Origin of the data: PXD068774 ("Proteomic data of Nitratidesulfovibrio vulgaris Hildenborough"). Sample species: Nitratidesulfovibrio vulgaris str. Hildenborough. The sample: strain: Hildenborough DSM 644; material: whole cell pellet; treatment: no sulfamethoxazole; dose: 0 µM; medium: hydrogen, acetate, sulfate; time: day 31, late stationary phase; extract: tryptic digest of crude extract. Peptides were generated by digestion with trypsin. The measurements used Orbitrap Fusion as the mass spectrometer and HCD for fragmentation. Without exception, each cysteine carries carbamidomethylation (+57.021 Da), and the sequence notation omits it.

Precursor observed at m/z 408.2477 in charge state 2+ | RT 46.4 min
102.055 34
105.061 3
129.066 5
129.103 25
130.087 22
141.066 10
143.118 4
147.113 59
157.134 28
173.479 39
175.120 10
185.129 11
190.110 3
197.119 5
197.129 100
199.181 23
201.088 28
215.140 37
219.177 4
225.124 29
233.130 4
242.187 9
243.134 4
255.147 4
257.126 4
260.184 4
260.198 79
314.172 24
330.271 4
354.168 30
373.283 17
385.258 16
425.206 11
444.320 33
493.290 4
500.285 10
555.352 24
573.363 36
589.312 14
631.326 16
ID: ELEAILK
Confidence: 99%
PTMs: none; Chemical formula: C37H66N8O12; Precursor mass error: +1.0 ppm; Share of listed intensity explained: 65%; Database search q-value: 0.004; Species: Nitratidesulfovibrio vulgaris; Neutral mass: 814.481 Da; Stretches of unproven order: E1-L2
Peak assignments: 147.113 [y1 +K]; 260.198 [y2 +L]; 373.283 [y3 +I]; 444.320 [y4 +A]; 573.363 [y5 +E]; 243.134 [b2 +EL]; 129.103 [y1-18]; 130.087 [y1-17]; 242.187 [y2-18]; 555.352 [y5-18]; 225.124 [b2-18]; 354.168 [b3-18]; 425.206 [b4-18]; 102.055 [a1]; 215.140 [a2]; 157.134 [internal AI-28]; 185.129 [internal AI]; 201.088 [internal EA]; 314.172 [internal LEA]